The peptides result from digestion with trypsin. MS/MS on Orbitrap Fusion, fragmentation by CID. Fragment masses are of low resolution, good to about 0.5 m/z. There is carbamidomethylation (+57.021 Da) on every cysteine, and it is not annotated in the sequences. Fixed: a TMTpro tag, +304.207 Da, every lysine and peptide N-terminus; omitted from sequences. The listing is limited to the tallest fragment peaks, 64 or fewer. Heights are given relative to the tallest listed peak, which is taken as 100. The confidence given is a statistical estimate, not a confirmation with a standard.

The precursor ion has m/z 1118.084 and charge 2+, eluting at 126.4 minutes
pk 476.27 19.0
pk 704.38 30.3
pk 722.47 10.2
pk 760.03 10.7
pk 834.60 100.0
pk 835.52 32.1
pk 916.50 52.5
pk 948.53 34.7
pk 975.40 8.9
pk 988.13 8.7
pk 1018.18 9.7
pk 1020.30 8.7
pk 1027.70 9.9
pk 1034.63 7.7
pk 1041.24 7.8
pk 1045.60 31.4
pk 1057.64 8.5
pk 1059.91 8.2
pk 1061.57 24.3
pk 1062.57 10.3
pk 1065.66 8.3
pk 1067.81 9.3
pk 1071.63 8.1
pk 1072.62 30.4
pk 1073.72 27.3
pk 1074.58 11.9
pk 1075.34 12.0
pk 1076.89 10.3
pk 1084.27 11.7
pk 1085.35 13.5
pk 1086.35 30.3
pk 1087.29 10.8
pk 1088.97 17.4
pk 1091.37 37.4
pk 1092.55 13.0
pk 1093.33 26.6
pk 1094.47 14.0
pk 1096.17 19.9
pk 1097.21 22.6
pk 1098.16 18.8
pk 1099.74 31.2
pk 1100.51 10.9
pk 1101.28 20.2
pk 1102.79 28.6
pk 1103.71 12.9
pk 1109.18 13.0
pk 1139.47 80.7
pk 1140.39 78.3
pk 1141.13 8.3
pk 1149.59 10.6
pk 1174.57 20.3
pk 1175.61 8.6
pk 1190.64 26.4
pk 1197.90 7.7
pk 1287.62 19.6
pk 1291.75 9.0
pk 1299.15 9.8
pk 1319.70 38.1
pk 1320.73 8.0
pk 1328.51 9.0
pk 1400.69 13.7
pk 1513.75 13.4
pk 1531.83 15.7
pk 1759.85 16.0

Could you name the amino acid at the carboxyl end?
R = arginine.

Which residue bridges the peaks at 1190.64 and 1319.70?
That is a gap of 129.06, so it matches glutamate (E) (residue mass 129.04).

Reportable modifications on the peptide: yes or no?
No modifications to list.

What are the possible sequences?
QCELLLEEPDLDSTIR [99%]

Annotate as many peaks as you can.
mz,ion
476.27,y4
704.38,y6
916.50,y8
1045.60,y9
1174.57,y10
1287.62,y11
1400.69,y12
722.47,b3
948.53,b5
1061.57,b6
1190.64,b7
1319.70,b8
1531.83,b10
1759.85,b12
1291.75,a8
1513.75,y13 or b10-H2O
1109.18,parent-H2O++
1062.57,b6 isotope
1175.61,y10 isotope
1320.73,b8 isotope

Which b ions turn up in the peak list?
b3, b5, b6, b7, b8, b10 and b12.

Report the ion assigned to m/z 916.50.
That peak, m/z 916.50, is y8: the last 8 residues (PDLDSTIR), charge 1+.